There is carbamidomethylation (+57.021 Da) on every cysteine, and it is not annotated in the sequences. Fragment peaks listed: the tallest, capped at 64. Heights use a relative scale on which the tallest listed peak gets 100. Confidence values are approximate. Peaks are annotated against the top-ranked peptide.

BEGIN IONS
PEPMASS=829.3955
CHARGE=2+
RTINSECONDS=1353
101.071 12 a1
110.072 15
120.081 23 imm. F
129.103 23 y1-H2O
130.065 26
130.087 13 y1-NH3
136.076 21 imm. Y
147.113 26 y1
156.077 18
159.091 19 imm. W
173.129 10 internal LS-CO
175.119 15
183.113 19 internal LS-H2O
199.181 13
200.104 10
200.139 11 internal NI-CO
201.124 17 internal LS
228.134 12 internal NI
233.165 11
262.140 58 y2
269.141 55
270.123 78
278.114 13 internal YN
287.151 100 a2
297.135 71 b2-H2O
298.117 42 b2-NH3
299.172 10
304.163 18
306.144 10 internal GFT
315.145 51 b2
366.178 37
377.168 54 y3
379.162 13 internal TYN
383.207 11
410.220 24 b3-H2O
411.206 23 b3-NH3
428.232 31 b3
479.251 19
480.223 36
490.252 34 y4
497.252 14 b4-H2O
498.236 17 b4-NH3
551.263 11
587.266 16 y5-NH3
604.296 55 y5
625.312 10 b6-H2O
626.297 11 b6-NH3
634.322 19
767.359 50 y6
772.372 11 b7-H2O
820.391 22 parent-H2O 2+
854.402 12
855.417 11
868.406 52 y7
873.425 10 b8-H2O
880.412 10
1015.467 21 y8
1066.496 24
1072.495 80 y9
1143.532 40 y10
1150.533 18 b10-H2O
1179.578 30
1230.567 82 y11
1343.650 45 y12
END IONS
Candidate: QWLSAGFTYNIDDK
Match probability: 0.99
Mods: none
Molecular formula: C76H108N18O24
Calculated mass: 1656.7784 Da
Mass error: -1.2 ppm
Bonds covered: 12 of 13
Source protein: Long-chain fatty acid transport protein (VC_1043, Q9KT62)
Precursor neutral mass: 1656.776 Da
Stretches of unproven order: Q1-W2

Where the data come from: Origin (species): Vibrio cholerae O1 biovar El Tor str. N16961. The sample: strain: N16961; material: membrane fraction; fraction: gel band 10. The digestion used trypsin. Spectra from Orbitrap Fusion Lumos.